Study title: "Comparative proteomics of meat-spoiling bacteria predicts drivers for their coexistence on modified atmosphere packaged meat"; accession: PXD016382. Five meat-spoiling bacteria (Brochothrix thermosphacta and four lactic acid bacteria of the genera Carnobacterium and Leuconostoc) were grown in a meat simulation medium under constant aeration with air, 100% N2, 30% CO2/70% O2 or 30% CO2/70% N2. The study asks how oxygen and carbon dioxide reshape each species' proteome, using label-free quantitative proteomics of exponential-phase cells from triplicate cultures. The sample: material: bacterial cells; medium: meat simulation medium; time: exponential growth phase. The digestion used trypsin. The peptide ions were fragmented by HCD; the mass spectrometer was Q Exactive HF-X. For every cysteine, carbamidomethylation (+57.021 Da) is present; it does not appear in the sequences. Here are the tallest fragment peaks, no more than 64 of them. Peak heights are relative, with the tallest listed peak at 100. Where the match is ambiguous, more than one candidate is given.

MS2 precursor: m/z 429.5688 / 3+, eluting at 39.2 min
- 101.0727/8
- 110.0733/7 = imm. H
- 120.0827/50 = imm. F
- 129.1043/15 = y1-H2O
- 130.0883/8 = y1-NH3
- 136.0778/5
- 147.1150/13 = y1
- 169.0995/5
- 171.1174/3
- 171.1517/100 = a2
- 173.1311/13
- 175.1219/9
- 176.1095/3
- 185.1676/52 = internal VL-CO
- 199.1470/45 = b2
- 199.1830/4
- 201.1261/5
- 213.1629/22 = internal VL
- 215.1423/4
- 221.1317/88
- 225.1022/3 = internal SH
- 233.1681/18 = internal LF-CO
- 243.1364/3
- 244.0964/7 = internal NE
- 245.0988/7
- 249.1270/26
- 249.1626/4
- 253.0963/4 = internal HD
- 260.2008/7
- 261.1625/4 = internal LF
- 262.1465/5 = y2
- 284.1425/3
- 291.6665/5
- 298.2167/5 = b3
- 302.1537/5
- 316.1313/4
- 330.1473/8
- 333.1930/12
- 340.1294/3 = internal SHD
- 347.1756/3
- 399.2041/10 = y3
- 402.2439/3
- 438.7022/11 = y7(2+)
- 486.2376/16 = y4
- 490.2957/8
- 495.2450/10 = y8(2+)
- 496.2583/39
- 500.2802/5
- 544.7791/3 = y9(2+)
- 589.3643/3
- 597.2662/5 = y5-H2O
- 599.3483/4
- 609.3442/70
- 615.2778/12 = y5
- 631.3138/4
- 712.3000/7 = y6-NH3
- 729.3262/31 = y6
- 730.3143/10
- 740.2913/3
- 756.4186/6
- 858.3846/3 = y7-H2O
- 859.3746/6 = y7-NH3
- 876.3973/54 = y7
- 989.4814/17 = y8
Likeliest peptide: VVVLFNESHDK
Certainty: very high, 99%
Lower-ranked matches: none close
Modified residues: none; Precursor mass error: +13.9 ppm; Intensity explained: 58%; Backbone bonds with an ion: 9 of 10; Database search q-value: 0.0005